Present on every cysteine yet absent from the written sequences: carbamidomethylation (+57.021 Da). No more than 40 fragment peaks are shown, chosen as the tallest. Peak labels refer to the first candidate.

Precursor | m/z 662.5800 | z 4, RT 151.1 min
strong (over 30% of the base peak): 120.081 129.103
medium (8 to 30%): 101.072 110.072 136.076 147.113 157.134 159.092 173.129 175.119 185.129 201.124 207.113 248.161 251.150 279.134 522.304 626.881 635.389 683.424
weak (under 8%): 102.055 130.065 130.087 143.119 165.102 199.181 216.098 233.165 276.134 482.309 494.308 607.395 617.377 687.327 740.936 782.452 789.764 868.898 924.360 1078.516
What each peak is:
101.072 immonium Q
102.055 immonium E
110.072 immonium H
120.081 immonium F
129.103 y1-H2O
130.087 y1-NH3
147.113 y1
157.134 LA-CO internal
173.129 LS-CO internal
185.129 LA internal
201.124 LS internal
216.098 QS internal
248.161 y2
251.150 b2
276.134 FQ internal
494.308 a5
522.304 b5
607.395 a6
617.377 b6-H2O
635.389 b6
687.327 y12++
782.452 b7
868.898 y15++
1078.516 y9
Proposed sequence: HLSLALFQSFETGHCLNETNVTK as its M+1 isotope
Match confidence: high
Mods: only the fixed ones | Chemical formula: C116H180N32O37S | Intensity explained: 73% | Bonds covered: 9 of 22 | Source protein: Diacylglycerol kinase alpha (DGKA, P23743) | Protein's organism: Homo sapiens | Observed mass: 2646.291 Da (M+1 peak)

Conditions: Source organism: Homo sapiens. Conditions of this sample: material: peripheral blood mononuclear cells; treatment: untreated control; extract: nuclear proteins; method: Q Exactive LC-MS/MS. The protease here was trypsin. These are HCD spectra.